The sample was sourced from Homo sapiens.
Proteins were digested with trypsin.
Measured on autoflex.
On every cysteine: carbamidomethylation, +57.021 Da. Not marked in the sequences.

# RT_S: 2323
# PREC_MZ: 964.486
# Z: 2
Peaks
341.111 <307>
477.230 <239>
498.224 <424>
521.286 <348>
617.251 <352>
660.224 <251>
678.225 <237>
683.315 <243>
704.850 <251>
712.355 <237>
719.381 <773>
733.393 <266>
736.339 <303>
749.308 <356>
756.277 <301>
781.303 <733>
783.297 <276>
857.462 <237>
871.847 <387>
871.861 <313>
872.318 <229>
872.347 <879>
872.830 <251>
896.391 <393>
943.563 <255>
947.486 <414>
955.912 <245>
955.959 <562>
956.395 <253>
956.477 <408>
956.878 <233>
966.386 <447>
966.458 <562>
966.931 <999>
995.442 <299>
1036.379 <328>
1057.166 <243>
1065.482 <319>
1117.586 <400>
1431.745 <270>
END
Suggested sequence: PNSQAGQQGLVEPTQFAR 0.75 / anything else 0.25
Neutral mass: 1926.957 Da
Peak labels: 719.381 = y6; 955.959 = p-17^2; 498.224 = b5; 947.486 = y8; 1117.586 = y10; 521.286 = y4; 683.315 = b7